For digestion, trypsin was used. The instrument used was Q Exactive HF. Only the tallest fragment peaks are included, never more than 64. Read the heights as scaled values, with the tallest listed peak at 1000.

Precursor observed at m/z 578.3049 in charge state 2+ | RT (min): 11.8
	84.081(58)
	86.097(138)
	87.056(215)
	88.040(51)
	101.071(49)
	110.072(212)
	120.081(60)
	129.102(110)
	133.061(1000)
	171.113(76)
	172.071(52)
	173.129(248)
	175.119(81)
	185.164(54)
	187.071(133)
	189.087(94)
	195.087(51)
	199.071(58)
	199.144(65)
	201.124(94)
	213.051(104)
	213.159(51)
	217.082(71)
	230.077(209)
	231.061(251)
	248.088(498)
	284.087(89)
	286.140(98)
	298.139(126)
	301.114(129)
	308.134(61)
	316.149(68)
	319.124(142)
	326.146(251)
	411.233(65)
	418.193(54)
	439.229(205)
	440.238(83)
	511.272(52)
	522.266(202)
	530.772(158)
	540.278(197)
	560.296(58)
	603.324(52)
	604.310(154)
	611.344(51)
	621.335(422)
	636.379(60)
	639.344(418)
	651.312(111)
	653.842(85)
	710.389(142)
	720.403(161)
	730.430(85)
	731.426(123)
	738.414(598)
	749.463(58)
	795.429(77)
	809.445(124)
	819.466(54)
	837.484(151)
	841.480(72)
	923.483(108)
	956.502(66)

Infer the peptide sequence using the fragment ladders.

The 2+ precursor at m/z 578.3049 corresponds to a neutral mass of 1154.595 Da.

Reading from the C-terminal end, the y series starts at water plus a proton (19.018):
y1 133.061: +114.043 = N
y2 248.088: +115.027 = D
y3 319.124: +71.036 = A
y4 418.193: +99.069 = V
Between the last y ion and the whole peptide (MH+): 737.41 = a stretch of undetermined residues

b series (read from the N-terminus; start 1.007, a proton):
b2 189.087: +188.080 = a mass that would fit G + M, or S + T
b3 326.146: +137.059 = H
b4 439.229: +113.083 = L/I
b5 540.278: +101.049 = T
b6 639.344: +99.066 = V
b7 738.414: +99.070 = V
b8 837.484: +99.070 = V
End of the b ladder to MH+ - H2O: 300.11 = a mass that would fit H + Y, or N + W

Combined: [188.080]HLTVVVADN. These steps give only the mass of each gap. Mass does not tell L from I, so L stands for either.

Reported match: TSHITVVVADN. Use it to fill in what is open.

Gap 188.080 -> TS (188.080)
The whole peptide comes to 1154.593 Da, against 1154.595 measured.

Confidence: firm, 99%
Fragment matches:
y1 133.06
y2 248.09
y3 319.12
y4 418.19
b2 189.09
b3 326.15
b4 439.23
b5 540.28
b6 639.34
b7 738.41
b8 837.48
y2-H2O 230.08
y2-NH3 231.06
y3-H2O 301.11
b3-H2O 308.13
b5-H2O 522.27
b6-H2O 621.34
b7-H2O 720.40
b8-H2O 819.47
a4 411.23
int VA 171.11
int TV-CO 173.13
int AD 187.07
int VV 199.14
int TV 201.12
int VAD 286.14
Imm-L/I 86.10
Imm-N 87.06
Imm-D 88.04
Imm-H 110.07